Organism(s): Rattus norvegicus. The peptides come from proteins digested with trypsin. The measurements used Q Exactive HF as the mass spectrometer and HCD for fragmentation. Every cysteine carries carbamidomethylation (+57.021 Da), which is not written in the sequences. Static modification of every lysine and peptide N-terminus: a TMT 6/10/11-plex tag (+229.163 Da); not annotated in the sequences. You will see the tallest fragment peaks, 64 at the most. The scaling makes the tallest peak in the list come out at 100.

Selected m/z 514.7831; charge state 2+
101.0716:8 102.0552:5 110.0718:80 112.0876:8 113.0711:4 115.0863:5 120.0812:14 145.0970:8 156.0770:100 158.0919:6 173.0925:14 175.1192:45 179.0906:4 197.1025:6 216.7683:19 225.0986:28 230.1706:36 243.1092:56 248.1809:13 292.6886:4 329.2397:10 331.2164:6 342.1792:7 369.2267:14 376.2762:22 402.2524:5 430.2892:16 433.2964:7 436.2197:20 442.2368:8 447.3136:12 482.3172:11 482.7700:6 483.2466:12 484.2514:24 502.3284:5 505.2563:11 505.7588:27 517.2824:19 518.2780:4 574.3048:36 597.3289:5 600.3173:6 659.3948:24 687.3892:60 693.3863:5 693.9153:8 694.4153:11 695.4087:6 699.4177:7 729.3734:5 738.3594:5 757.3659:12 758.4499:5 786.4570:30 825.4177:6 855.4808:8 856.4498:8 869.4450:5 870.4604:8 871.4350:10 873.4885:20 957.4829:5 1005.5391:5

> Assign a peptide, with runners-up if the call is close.
TADGIVSH
Assignment confidence: 0.99
Lower-ranked matches: none in contention

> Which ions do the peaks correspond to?
110.0718 imm. H | 156.0770 y1 | 225.0986 y2-H2O | 230.1706 cleaved tag | 243.1092 y2 | 331.2164 b1 | 342.1792 y3 | 402.2524 b2 | 517.2824 b3 | 574.3048 b4 | 659.3948 a5 | 687.3892 b5 | 786.4570 b6 | 855.4808 b7-H2O | 873.4885 b7